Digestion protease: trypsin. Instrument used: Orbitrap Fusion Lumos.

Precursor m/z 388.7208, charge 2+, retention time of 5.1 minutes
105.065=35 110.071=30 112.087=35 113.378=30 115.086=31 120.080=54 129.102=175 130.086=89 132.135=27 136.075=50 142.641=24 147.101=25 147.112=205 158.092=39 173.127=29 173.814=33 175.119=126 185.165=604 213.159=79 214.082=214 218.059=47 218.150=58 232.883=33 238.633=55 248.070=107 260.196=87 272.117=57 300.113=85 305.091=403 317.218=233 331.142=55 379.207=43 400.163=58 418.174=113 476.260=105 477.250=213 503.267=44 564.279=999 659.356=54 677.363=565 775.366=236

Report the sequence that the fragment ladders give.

For the precursor at m/z 388.7208 in charge state 2+, the neutral mass is 775.427 Da.

Series: y; read from: C-terminus; start: water plus a proton (19.018):
y1 147.112: +128.094 = K
y2 260.196: +113.084 = L/I
y3 317.218: +57.022 = G
y4 477.250: +160.032 = C(+57.02)
y5 564.279: +87.029 = S
y6 677.363: +113.084 = L/I
Spacing between the final y ion and MH+: 99.07 = V

Matched peptide: VLSC[+57.0215]GLK. Calculated mass: 775.426 Da. The mass differences alone cannot distinguish L from I.

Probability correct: 99%
Fragment assignments: y1 (147.112) | y2 (260.196) | y3 (317.218) | y4 (477.250) | y5 (564.279) | y6 (677.363) | b2 (213.159) | y1-H2O (129.102) | y1-NH3 (130.086) | y6-H2O (659.356) | a2 (185.165) | internal C[+57.0215]G (218.059) | internal SC[+57.0215] (248.070) | internal SC[+57.0215]G (305.091) | internal C[+57.0215]GL (331.142) | internal LSC[+57.0215]G (418.174)